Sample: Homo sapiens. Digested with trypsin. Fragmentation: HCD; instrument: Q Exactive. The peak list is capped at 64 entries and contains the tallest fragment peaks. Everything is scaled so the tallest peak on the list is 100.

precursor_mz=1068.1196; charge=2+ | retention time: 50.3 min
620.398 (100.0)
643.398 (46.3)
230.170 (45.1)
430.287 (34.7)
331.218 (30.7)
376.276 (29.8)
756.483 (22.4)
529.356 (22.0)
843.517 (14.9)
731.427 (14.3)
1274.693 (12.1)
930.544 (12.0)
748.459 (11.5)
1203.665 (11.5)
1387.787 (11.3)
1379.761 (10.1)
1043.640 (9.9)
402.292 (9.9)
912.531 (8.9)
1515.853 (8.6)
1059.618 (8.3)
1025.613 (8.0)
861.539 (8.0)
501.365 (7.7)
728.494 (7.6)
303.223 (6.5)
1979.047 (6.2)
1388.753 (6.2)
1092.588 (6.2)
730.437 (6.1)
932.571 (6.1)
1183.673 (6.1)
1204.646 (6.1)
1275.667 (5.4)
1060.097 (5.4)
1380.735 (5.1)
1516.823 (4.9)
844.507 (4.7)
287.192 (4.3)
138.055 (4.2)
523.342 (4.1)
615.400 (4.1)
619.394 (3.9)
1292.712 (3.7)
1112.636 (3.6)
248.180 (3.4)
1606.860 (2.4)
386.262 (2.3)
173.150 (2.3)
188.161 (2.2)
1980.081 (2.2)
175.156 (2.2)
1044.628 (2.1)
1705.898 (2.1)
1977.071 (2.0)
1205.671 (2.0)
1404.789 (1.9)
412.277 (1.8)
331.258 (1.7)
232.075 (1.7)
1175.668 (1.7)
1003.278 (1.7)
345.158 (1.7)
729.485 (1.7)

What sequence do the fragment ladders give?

From precursor m/z 1068.1196 and charge 2+, the neutral mass comes to 2134.225 Da.

Series: y; read from: C-terminus; start: water plus a proton (19.018):
y1 376.276: +357.258 = K(+229.16)
y2 523.342: +147.066 = F
y3 620.398: +97.056 = P
y4 748.459: +128.061 = Q
y5 861.539: +113.080 = L/I
y6 932.571: +71.032 = A
y7 1092.588: +160.017 = C(+57.02)
y8 1205.671: +113.083 = L/I
y9 1292.712: +87.041 = S
y10 1379.761: +87.049 = S
Taking the last y ion from MH+ leaves 755.47 = unidentified residues

b ladder, starting at 1.007 for a proton, read from the N-terminus:
b1 331.218: +330.211 = T with the terminal +229.16
b2 430.287: +99.069 = V
b3 529.356: +99.069 = V
b4 643.398: +114.042 = N
b5 756.483: +113.085 = L/I
b6 843.517: +87.034 = S
b7 930.544: +87.027 = S
b8 1043.640: +113.096 = L/I
b9 1203.665: +160.025 = C(+57.02)
b10 1274.693: +71.028 = A
b11 1387.787: +113.094 = L/I
b12 1515.853: +128.066 = Q
Step from the last b ion to MH+ less water: 601.37 = unidentified residues

Assigned peptide (+229.16)-TVVNISSLC(+57.02)ALQPFK(+229.16), theoretical mass 2134.223 Da. The ladders do not distinguish L from I.

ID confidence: 99%
Fragment annotation: 620.398: y3, 643.398: b4, 230.170: tag ion, 430.287: b2, 331.218: b1, 376.276: y1, 756.483: b5, 529.356: b3, 843.517: b6, 731.427: y4-17, 1274.693: b10, 930.544: b7, 748.459: y4, 1203.665: b9, 1387.787: b11, 1379.761: y10, 1043.640: b8, 402.292: a2, 912.531: b7-18, 1515.853: b12, 1059.618: prec-17^2+, 1025.613: b8-18, 861.539: y5, 501.365: a3, 303.223: a1, 1092.588: y7, 932.571: y6, 844.507: y5-17, 523.342: y2, 615.400: a4, 1292.712: y9, 1606.860: y12, 1205.671: y8, 412.277: b2-18, 232.075: C(+57.02)A internal, 1175.668: a9, 345.158: LC(+57.02)A internal